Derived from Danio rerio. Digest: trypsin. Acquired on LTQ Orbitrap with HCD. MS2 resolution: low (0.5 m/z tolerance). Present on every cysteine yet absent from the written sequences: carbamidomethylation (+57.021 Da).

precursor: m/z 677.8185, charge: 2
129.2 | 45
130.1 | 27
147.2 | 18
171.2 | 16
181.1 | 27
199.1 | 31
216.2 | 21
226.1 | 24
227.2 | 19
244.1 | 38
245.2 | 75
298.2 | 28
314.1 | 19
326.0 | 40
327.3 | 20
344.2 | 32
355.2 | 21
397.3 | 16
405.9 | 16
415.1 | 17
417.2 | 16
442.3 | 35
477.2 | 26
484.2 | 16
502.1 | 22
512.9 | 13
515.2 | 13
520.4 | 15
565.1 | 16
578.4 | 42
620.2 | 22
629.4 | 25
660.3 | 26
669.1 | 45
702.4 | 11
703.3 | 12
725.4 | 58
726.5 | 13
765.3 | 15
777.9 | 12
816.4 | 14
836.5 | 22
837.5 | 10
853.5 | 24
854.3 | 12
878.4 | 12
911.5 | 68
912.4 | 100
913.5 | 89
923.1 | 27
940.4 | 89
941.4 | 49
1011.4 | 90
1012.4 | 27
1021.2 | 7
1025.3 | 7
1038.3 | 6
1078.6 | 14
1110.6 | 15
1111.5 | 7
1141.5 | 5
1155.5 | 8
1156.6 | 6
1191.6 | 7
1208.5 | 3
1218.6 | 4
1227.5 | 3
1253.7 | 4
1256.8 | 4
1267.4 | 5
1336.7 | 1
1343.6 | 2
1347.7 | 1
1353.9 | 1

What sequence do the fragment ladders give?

The precursor ion (m/z 677.8185, charge 2+) has a neutral mass of 1353.622 Da.

y ladder from the C-terminus, baseline water + proton = 19.018:
y1 147.2: +128.2 = K/Q
y? 477.2: +330.0 = residues not identified by this step
y? 578.4: +101.2 = T
y? 725.4: +147.0 = F
y? 853.5: +128.1 = K/Q
y? 940.4: +86.9 = S
y? 1011.4: +71.0 = A
y? 1110.6: +99.2 = V
From the last y ion to the whole peptide (MH+): 244.0 = a gap that may be D + E, or F + P, or L/I + M, or M(+15.99) + P (this step gives no order)

In the b series, reading runs from the N-terminus and begins at a proton (1.007):
b2 245.2: +244.2 = a gap that may be D + E, or F + P, or L/I + M, or M(+15.99) + P (this step gives no order)
b3 344.2: +99.0 = V
b4 415.1: +70.9 = A
b5 502.1: +87.0 = S
b? 878.4: +376.3 = residues not identified by this step
b? 1038.3: +159.9 = C(+57.02)
Subtract the last b ion from the whole peptide (MH+, less water): 298.3 = residues not identified by this step

b 1038.3 plus y 147.2 differs from the neutral mass plus two protons by 170.1 = a gap that may be A + V, or G + L/I (this step gives no order)

From these steps alone: [244.2]VAS(K/Q)FTC[170.1](K/Q).

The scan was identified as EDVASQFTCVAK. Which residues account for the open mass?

ED accounts for the 244.2 gap (calc. 244.070).
VA accounts for the 170.1 gap (calc. 170.106).
Calculated mass 1353.623 Da; observed 1353.622 Da.

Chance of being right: 99%
Annotated peaks: 147.2: y1, 477.2: y4, 578.4: y5, 725.4: y6, 853.5: y7, 940.4: y8, 1011.4: y9, 1110.6: y10, 245.2: b2, 344.2: b3, 415.1: b4, 502.1: b5, 878.4: b8, 1038.3: b9, 129.2: y1-H2O, 836.5: y7-NH3, 326.0: b3-H2O, 397.3: b4-H2O, 484.2: b5-H2O, 1021.2: b9-NH3, 1191.6: b11-NH3, 669.1: p-H2O++, 726.5: y6 isotope, 837.5: y7-NH3 isotope, 854.3: y7 isotope, 941.4: y8 isotope, 1012.4: y9 isotope, 1111.5: y10 isotope